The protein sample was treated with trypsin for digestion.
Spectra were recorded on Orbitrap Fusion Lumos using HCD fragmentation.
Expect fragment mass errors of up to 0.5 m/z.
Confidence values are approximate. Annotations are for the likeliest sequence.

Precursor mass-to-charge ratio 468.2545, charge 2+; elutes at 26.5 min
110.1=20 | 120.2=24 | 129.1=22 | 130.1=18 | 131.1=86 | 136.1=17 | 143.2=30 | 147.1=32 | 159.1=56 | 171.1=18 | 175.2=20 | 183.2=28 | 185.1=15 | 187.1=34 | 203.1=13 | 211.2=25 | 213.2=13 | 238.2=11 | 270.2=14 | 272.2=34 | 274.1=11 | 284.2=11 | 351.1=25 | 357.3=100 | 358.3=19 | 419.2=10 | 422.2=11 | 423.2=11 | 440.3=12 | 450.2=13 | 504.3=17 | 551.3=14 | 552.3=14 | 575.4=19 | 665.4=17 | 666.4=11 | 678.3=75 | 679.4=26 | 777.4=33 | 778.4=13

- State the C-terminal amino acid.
  Lysine, K.

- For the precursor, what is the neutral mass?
  934.494 Da, where the mass equals 2 times (m/z − 1.00728).

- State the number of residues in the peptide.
  Residues: 9.

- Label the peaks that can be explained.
  Imm-F 120.2, y1-H2O 129.1, a2 131.1, y1 147.1, b2 159.1, y3 357.3, y3 13C 358.3, y4 504.3, a6 551.3, y5 575.4, y6 678.3, y6 13C 679.4, y7 777.4, y7 13C 778.4

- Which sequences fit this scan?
  SAVCAFPIK
Reliability: very high, 99%
Alternatives: none found

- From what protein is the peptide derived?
  Hepatocyte growth factor receptor (Met, P16056), residues 359 to 367.

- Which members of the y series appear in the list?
  y1, y3, y4, y5, y6 and y7.

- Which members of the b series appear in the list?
  b2.